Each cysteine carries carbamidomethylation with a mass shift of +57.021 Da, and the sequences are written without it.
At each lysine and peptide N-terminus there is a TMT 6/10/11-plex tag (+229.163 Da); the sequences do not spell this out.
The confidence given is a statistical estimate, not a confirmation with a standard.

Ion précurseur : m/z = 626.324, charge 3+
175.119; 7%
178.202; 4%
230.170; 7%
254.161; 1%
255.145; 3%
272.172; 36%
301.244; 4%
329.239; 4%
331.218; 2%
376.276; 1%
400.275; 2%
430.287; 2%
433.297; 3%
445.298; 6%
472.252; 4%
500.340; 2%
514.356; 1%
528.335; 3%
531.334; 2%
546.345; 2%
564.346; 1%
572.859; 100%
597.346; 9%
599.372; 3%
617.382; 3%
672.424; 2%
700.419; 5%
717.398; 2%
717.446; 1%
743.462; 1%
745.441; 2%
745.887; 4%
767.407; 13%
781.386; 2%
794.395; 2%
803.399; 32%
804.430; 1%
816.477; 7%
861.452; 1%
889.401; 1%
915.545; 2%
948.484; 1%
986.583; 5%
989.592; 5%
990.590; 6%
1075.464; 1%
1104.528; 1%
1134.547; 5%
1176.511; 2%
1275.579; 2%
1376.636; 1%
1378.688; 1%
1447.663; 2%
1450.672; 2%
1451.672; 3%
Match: TVTGESGSADTVRDPR
Confidence: 99%
Mods: only the fixed ones; Molecular formula: C73[13C]4H130N23[15N]O30; From protein: Catalase (Cat, P24270); Species: Mus musculus; Residues the ladder does not order: G4-E5, A9-D10, T11-R13
Peak assignments: 272.172: y2; 803.399: b14++; 230.170: intact tag; 175.119: y1; 1134.547: b10; 745.887: b13++; 472.252: int DTVR; 255.145: y2-NH3; 717.398: b5; 331.218: b1; 794.395: b14-H2O++; 531.334: b3; 430.287: b2; 254.161: y2-H2O; 861.452: b7; 948.484: b8; 804.430: b6

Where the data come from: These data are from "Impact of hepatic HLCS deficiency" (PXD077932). Derived from Mus musculus. Experimental condition: run type: fraction series; material: liver; genotype: Hlcs floxed; time: 24 h fasted; tmt mix: eGFP-injected control and iCre-injected Hlcs liver knockout; fraction: 5. Protease: trypsin. Spectra were recorded on Orbitrap Fusion Lumos using HCD fragmentation.